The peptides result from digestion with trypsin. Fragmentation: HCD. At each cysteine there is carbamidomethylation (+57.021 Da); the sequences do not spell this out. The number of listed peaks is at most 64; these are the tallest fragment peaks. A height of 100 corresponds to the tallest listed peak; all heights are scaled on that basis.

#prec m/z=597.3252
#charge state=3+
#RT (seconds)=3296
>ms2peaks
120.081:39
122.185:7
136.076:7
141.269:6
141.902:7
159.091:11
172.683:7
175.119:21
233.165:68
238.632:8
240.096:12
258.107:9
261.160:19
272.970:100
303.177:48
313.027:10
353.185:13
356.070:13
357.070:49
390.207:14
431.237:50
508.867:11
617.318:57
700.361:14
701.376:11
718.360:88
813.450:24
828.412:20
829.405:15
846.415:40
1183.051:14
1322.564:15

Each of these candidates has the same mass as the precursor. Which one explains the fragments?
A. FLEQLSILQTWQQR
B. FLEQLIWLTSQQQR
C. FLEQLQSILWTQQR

A: FLEQLSILQTWQQR.

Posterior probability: 0.99
Labelled peaks: 120.081 is immonium F; 159.091 is immonium W; 175.119 is y_1; 233.165 is a_2; 240.096 is internal EQ-H2O; 258.107 is internal EQ; 261.160 is b_2; 303.177 is y_2; 390.207 is b_3; 431.237 is y_3; 617.318 is y_4; 700.361 is b_6-H2O; 718.360 is y_5; 813.450 is b_7-H2O; 828.412 is y_6-H2O; 829.405 is y_6-NH3; 846.415 is y_6